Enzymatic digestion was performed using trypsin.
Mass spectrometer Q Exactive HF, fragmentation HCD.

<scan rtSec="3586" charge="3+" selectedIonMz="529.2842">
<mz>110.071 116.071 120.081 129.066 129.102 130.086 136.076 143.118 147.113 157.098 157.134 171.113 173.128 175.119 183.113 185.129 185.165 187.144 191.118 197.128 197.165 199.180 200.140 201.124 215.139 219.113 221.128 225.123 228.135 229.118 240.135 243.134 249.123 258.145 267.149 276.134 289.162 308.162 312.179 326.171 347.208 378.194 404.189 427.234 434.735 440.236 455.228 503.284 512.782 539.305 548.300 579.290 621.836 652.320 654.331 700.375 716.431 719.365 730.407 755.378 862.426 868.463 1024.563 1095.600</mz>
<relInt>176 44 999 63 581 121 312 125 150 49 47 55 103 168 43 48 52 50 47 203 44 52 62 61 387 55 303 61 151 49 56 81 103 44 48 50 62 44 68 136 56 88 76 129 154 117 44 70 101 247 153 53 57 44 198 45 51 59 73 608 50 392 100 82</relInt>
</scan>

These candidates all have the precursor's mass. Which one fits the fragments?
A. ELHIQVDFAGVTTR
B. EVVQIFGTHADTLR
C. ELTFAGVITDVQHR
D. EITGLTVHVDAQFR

The peptide is ELTFAGVITDVQHR (C).

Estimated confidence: near certain
Ions assigned:
110.071	imm. H
120.081	imm. F
129.066	int(AG)
129.102	int(GV-CO)
157.098	int(GV)
175.119	y1
191.118	int(FA-CO)
200.140	int(VQ-CO)
215.139	a2
219.113	int(FA)
221.128	int(TF-CO)
225.123	b2-H2O
228.135	int(VQ)
243.134	b2
249.123	int(TF)
276.134	int(FAG)
312.179	y2
326.171	b3-H2O
378.194	y6(2+)
434.735	y7(2+)
440.236	y3
512.782	y9(2+)
539.305	y4
548.300	y10(2+)
621.836	y11(2+)
654.331	y5
700.375	b7-H2O
755.378	y6
868.463	y7
1024.563	y9
1095.600	y10